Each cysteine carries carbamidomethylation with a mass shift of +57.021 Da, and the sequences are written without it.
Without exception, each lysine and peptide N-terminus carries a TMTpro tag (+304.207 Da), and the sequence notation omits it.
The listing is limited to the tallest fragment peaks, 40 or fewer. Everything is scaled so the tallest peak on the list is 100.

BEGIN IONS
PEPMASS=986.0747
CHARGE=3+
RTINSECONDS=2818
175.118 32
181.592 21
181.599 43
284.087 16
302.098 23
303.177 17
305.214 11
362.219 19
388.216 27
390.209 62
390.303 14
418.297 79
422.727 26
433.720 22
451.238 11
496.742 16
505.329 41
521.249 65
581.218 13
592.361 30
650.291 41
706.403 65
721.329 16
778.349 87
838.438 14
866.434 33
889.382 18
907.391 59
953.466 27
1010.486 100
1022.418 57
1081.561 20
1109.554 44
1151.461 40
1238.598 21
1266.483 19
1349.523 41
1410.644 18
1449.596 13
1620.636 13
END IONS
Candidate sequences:
- LSSNCSGVEGDVT[Phospho]DEDEGAEMSQR | high, 99%
Elemental formula: C106[13C]7H184N31[15N]2O53PS2
Cleavages seen: 21 of 23
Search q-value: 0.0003
Protein match: Inactive phospholipase C-like protein 2 (Plcl2, Q8K394)
Taxon: Mus musculus
Measured neutral mass: 2955.202 Da
Residues the ladder does not order: G10-D11, V12-T13
Ion assignments: y1 175.118 | int EGD-18 284.087 | int EGD 302.098 | y2 303.177 | tag ion 305.214 | y3 390.209 | a1 390.303 | b1 418.297 | b2 505.329 | y4 521.249 | b3 592.361 | y5 650.291 | b4 706.403 | y6 721.329 | y7 778.349 | a5 838.438 | b5 866.434 | y8-18 889.382 | y8 907.391 | b6 953.466 | b7 1010.486 | y9 1022.418 | a8 1081.561 | b8 1109.554 | y10 1151.461 | b9 1238.598 | y11 1266.483 | y12-98 1349.523 | b11 1410.644 | y15-98 1620.636

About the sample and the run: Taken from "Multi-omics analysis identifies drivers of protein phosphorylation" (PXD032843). Species of origin: Mus musculus. Sample details: strain: Collaborative Cross strains (mixed in multiplex); material: heart; treatment: fasted 6 hours; extract: Fe-NTA phosphopeptide enrichment; multiplexed samples: male and female mice of 58 Collaborative Cross strains plus pooled reference. Protein cleavage by trypsin. Fragmentation by HCD.